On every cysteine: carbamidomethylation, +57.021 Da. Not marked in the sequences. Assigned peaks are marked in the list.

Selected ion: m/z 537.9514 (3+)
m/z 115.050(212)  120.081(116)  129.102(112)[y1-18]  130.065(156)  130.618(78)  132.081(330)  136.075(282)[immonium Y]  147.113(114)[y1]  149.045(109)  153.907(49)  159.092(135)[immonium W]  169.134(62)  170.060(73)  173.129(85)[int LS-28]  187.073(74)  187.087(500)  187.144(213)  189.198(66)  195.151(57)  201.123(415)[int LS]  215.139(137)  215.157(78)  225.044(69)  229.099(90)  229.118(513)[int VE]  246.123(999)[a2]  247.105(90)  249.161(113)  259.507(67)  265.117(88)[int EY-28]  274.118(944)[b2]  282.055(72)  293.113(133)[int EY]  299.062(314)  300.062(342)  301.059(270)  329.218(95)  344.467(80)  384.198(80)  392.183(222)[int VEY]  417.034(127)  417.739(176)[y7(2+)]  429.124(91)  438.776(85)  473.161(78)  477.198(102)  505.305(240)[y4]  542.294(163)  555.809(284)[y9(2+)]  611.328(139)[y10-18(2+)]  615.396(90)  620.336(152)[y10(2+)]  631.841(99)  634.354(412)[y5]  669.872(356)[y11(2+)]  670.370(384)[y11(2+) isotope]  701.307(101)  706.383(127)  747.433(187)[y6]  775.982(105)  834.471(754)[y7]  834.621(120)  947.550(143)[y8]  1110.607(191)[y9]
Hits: {"SWVEYLSLETTRK": 0.99}
Modified residues: none
Formula: C73H114N18O23
Error: +1.2 ppm
Bond coverage: 9 of 12
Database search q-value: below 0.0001
Taxon: Mus musculus
Residues the ladder does not order: S1-W2, T10-R12

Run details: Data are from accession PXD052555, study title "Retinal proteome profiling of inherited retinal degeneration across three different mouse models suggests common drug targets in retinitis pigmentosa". The material is from Mus musculus. Sample details: material: retina; genotype: wild type; health: healthy; time: postnatal day 38; setting: dark rearing to postnatal day 28, then cyclic light rearing for 9 days; sex: male. The protease here was trypsin. The mass spectrometer used was Q Exactive, with HCD as the fragmentation method.